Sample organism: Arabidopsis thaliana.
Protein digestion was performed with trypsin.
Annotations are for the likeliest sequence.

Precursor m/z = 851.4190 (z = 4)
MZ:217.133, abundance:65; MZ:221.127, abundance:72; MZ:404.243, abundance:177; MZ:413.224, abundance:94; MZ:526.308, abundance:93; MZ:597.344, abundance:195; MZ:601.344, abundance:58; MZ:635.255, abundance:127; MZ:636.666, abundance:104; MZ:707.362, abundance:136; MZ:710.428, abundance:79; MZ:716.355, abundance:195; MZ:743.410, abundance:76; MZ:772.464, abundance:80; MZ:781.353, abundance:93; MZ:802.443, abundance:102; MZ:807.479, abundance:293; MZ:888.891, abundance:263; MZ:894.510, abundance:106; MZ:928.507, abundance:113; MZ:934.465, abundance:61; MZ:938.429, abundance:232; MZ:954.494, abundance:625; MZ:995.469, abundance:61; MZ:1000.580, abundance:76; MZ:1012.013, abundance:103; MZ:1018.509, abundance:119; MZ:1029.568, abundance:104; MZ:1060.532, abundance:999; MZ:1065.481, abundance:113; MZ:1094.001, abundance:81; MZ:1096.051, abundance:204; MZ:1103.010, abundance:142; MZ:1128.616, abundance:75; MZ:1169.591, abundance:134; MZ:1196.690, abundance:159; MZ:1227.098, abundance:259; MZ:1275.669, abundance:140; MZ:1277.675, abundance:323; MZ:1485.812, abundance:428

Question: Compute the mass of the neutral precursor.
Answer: Subtract 1.00728 from the m/z and multiply the result by 4: 3401.647 Da.

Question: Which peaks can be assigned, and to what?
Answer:
y3 413.224
y4 526.308
y5 597.344
y6 710.428
y7 807.479
y7^2 404.243
y8 894.510
y10 1128.616
y11 1275.669
y13 1485.812
y13^2 743.410
y17^2 954.494
y17^3 636.666
y18^2 1012.013
y19^2 1060.532
y19^3 707.362
y20^2 1096.051
y21^2 1169.591
y22^2 1227.098
y28^3 1018.509
b10 1065.481
internal PDPMGH 635.255

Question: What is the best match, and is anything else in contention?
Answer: EGYPFGSLVDFAPDPMGHPIFSFSPLAIHTR, 99%